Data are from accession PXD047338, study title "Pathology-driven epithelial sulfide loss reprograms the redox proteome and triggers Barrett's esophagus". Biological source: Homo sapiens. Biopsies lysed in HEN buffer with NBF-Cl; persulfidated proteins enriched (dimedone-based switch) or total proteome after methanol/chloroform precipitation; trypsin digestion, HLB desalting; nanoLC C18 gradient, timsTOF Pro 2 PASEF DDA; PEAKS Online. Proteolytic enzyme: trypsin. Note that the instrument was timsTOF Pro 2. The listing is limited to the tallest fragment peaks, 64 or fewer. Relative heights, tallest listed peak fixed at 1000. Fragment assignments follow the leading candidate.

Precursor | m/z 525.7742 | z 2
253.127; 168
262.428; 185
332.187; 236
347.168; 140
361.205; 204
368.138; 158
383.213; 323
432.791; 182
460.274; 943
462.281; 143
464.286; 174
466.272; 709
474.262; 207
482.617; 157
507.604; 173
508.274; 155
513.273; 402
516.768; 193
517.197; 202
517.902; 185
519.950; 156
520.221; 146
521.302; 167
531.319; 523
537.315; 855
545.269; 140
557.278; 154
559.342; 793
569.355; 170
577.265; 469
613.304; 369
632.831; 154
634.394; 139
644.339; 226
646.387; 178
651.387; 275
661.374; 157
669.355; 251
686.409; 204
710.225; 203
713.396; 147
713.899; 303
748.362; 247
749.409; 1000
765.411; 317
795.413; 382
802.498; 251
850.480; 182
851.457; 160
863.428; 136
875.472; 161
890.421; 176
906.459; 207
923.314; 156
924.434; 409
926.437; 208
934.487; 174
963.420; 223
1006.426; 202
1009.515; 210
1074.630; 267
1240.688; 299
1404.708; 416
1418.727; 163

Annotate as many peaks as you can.
361.205 [y3], 460.274 [y4], 516.768 [prec-H2O(2+)], 559.342 [y5], 749.409 [y6]

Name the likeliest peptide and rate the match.
EATW(kyn)VVDVK
Certainty: 0.90
Other contenders: none

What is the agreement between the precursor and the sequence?
Error in ppm: -5.2 (calculated m/z 525.7769).

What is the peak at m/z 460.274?
m/z 460.274 is assigned as y4, that is, the last 4 residues (VDVK), charge 1+.

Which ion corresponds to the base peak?
At m/z 749.409: y6, corresponding to the last 6 residues (WVVDVK), charge 1+.

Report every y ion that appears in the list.
y3, y4, y5 and y6.